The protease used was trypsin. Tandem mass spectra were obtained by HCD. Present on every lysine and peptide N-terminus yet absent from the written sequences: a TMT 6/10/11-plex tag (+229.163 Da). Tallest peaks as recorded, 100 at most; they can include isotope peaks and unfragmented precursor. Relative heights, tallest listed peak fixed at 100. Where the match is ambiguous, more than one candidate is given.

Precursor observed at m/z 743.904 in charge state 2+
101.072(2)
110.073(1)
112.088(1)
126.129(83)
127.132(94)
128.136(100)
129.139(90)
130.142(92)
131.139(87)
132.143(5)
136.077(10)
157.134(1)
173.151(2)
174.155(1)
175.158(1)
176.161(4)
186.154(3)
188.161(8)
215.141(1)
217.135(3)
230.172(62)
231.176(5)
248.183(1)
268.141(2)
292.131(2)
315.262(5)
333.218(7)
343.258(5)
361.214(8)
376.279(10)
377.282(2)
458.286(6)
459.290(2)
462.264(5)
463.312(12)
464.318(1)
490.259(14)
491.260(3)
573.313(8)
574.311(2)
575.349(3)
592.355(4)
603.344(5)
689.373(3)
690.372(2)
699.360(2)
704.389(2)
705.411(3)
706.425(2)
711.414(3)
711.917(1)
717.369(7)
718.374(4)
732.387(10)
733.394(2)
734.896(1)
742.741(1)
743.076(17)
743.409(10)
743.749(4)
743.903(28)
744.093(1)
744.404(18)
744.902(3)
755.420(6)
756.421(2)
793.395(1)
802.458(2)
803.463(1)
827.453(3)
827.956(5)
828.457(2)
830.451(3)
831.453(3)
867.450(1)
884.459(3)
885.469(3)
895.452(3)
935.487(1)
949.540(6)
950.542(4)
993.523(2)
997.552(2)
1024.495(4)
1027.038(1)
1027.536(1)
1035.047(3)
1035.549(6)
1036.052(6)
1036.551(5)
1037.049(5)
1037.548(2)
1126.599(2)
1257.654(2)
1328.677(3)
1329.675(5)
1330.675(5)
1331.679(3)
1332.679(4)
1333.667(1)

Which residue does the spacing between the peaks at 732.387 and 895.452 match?
Gap: 163.065 | Match: tyrosine (Y) | Residue mass: 163.063

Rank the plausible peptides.
MELEYESK (prob. 0.99)

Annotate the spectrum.
y1: 376.279
y2: 463.312
y3: 592.355
y4: 755.420
y5: 884.459
y6: 997.552
y7: 1126.599
b1: 361.214
b2: 490.259
b3: 603.344
b4: 732.387
b5: 895.452
b6: 1024.495
a1: 333.218
a2: 462.264
a3: 575.349
a4: 704.389
p-H2O++: 734.896
p++: 743.903
Y immonium: 136.077
whole tag: 230.172
reporter ion: 126.129
reporter ion: 127.132
reporter ion: 128.136
reporter ion: 129.139
reporter ion: 130.142
reporter ion: 131.139
reporter ion iso1: 132.143
whole tag iso1: 231.176
y1 iso1: 377.282
y2 iso1: 464.318
b2 iso1: 491.260
b4 iso1: 733.394
p++ iso1: 744.404
p++ iso2: 744.902
y4 iso1: 756.421